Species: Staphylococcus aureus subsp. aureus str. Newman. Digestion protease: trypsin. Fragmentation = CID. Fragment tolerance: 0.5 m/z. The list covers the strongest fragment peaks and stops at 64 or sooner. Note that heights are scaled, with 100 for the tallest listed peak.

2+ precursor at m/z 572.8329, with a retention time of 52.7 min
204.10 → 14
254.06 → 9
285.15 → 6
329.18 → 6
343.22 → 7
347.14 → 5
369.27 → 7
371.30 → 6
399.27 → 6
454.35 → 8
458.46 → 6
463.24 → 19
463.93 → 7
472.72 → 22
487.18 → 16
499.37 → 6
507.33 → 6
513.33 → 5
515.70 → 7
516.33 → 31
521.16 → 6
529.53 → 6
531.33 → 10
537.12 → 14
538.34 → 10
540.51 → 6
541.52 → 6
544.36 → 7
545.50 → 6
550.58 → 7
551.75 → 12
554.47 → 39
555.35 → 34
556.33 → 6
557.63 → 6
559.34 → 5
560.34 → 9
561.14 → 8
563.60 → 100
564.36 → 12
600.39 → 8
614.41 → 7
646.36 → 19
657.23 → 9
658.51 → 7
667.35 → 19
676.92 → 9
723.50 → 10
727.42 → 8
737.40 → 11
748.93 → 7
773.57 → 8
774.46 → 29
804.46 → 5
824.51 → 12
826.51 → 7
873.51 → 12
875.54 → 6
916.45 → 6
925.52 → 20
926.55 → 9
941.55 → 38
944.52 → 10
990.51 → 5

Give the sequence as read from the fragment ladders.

The precursor at m/z 572.8329, charge 2+, has a neutral mass of 1143.651 Da.

y series (read from the C-terminus; start 19.018, water plus a proton):
y2 204.10: +185.08 = maybe A + N, or G + K/Q; order not shown
y(n) 531.33: +327.23 = a gap, left open
y(n) 646.36: +115.03 = D
y(n) 774.46: +128.10 = K/Q
y(n) 873.51: +99.05 = V
y(n) 944.52: +71.01 = A
Last y -> MH+ (whole peptide): 200.14 = maybe A + E, or L/I + S, or T + V; order not shown

The b series goes from the N-terminus, and its starting value is a proton (1.007):
b(n) 371.30: +370.29 = a gap, left open
b(n) 499.37: +128.07 = K/Q
b(n) 614.41: +115.04 = D
b(n) 727.42: +113.01 = L/I
b(n) 826.51: +99.09 = V
b(n) 941.55: +115.04 = D
(MH+ - H2O) less the final b ion: 185.10 = maybe A + N, or G + K/Q; order not shown

Result: [200.14 Da]AV(K/Q)DLVD[185.08 Da], incomplete where a mass is shown. L is written for L/I.

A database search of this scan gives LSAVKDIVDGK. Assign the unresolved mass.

Gap 200.14 -> LS (200.116)
Gap 185.08 -> GK (185.116)
Peptide mass: 1143.650 Da (calculated).

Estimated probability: 0.99
Interpreted peaks: 204.10 -> y2 | 254.06 -> b3-H2O | 343.22 -> a4 | 371.30 -> b4 | 472.72 -> y9++ | 499.37 -> b5 | 513.33 -> y5-H2O | 516.33 -> y10++ | 531.33 -> y5 | 563.60 -> p-H2O++ | 614.41 -> b6 | 646.36 -> y6 | 727.42 -> b7 | 774.46 -> y7 | 826.51 -> b8 | 873.51 -> y8 | 941.55 -> b9 | 944.52 -> y9